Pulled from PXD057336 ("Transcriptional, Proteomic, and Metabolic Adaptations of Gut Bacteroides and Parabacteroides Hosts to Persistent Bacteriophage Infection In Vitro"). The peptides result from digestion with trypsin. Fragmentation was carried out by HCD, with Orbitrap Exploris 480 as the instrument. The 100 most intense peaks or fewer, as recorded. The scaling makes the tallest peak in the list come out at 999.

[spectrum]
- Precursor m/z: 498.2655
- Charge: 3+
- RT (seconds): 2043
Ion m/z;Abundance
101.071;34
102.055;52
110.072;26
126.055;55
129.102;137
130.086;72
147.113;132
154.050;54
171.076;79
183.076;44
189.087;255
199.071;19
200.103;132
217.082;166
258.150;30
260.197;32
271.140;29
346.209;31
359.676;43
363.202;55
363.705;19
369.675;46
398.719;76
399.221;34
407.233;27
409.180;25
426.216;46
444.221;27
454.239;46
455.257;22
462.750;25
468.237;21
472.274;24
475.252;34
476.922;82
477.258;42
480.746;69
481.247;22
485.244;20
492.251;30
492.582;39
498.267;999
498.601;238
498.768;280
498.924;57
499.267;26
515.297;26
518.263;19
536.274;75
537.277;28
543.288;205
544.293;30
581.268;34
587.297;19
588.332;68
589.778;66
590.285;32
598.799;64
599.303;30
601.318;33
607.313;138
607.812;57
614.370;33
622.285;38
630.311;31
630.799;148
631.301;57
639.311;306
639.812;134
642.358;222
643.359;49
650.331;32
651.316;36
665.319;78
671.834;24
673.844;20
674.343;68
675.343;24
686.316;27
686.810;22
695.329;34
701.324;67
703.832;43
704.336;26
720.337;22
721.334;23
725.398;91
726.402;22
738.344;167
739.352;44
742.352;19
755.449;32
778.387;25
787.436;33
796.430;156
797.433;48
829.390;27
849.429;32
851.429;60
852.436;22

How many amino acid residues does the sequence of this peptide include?
13 residues in total.

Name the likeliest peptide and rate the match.
1. ERTGVVLSNKM[Oxidation]DK, probability 99%

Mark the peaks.
498.27 → p³⁺
498.60 → p³⁺ iso1
642.36 → b6
543.29 → b5
738.34 → y6
607.31 → b11-H2O²⁺
129.10 → y1-H2O
147.11 → y1
665.32 → b12-NH3²⁺
130.09 → y1-NH3
674.34 → y6-CH4SO
851.43 → y7
607.81 → b11-H2O²⁺ iso1
102.06 → a1
643.36 → b6 iso1
426.22 → y7²⁺
369.68 → y6²⁺
739.35 → y6 iso1
492.58 → p-NH3³⁺
651.32 → y5
787.44 → y7-CH4SO
755.45 → b7
544.29 → b5 iso1
444.22 → b4
515.30 → a5
409.18 → y3
675.34 → y6-CH4SO iso1
721.33 → y6-NH3
720.34 → y6-H2O
852.44 → y7 iso1
673.84 → b12²⁺
Likely interfering peptide: AQAHIEAGAK (2+), giving b2 200.10, b3 271.14, y4 346.21, y5 475.25, y6 588.33, b6 650.33, y7 725.40, b8 778.39, y8 796.43